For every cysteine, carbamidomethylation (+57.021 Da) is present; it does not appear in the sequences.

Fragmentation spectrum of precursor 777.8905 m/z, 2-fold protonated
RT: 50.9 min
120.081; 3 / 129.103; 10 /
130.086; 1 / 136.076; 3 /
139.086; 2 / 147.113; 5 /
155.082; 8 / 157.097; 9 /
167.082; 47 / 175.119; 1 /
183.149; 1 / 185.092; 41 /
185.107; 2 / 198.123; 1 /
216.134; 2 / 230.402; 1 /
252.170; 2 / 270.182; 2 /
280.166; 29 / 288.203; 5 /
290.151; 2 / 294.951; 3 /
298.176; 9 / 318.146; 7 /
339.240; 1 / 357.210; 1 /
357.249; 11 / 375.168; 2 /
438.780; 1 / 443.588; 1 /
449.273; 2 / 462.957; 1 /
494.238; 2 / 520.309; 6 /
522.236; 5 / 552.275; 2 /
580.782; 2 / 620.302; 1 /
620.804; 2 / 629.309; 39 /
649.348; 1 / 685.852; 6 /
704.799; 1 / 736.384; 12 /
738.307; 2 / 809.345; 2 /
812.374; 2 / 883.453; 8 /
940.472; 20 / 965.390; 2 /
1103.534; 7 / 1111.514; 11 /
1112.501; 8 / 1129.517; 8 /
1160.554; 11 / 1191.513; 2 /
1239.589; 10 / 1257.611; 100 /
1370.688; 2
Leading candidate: PSIPGYGFSEASSKK 0.99
Chemical formula: C70H107N17O23 | Theoretical neutral mass: 1553.7726 Da | Explained intensity: 85% | Cleavages seen: 11 of 14 | Protein's organism: Homo sapiens | Precursor neutral mass: 1553.766 Da | Order not shown by the fragments: P1-S2, S12-K14
Fragment matches:
120.081  imm(F)
129.103  y(1)-H2O+
130.086  y(1)-NH3+
136.076  imm(Y)
147.113  y(1)+
155.082  int(PG)
157.097  a(2)+
167.082  b(2)-H2O+
185.092  b(2)+
198.123  int(SK-H2O)
216.134  int(SK)
270.182  a(3)+
280.166  b(3)-H2O+
298.176  b(3)+
318.146  int(PGY)
375.168  int(PGYG)
449.273  y(4)+
520.309  y(5)+
522.236  int(PGYGF)
552.275  y(10)++
580.782  y(11)++
620.302  y(12)-H2O++
620.804  y(12)-H2O++ 13C
629.309  y(12)++
649.348  y(6)+
685.852  y(13)++
736.384  y(7)+
883.453  y(8)+
940.472  y(9)+
1103.534  y(10)+
1160.554  y(11)+
1239.589  y(12)-H2O+
1257.611  y(12)+
1370.688  y(13)+

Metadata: The sample derives from Homo sapiens. Note that fragmentation was by HCD.